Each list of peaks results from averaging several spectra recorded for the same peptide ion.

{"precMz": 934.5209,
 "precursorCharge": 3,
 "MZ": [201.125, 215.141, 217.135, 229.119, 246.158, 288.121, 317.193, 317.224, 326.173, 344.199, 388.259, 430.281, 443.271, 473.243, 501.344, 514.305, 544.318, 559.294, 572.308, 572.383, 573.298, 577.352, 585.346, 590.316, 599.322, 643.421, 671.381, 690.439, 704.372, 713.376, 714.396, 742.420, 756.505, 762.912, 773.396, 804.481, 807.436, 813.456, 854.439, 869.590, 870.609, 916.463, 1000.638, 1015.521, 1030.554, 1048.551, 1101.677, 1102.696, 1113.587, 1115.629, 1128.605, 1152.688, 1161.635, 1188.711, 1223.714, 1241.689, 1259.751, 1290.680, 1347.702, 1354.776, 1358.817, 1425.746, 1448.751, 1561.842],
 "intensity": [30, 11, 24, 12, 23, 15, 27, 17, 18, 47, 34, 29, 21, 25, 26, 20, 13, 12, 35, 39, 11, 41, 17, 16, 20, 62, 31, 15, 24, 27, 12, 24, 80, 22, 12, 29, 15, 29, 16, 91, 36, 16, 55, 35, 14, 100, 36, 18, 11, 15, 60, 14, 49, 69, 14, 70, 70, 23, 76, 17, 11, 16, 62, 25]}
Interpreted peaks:
y9: 869.590
y8: 756.505
y13: 1259.751
y12: 1188.711
y7: 643.421
y10: 1000.638
int PFV: 344.199
y6: 572.383
y11: 1101.677
b5: 572.308
y4: 388.259
b6: 671.381
a2: 201.125
b8: 813.456
b15-H2O++: 713.376
y5: 501.344
b4: 473.243
b7: 742.420
b16-H2O++: 762.912
int PFVV: 443.271
int PFVVA: 514.305
y11 iso1: 1102.696
b3: 326.173
int PFVVAA: 585.346
y3: 317.224
b15-H2O: 1425.746
b17++: 807.436
a5: 544.318
b2: 229.119
y14: 1358.817
Best match: DLPFVVAAGKN[+0.9840]GATTVASTMIIAALAGIK
Posterior probability: 99%
Modifications: deamidation on N11; Elemental formula: C126H213N31O38S; Share of listed intensity explained: 51%; Cleavages seen: 19 of 28; Taxon: Escherichia coli

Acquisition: Taxonomy: Escherichia coli. Ions fragmented via HCD.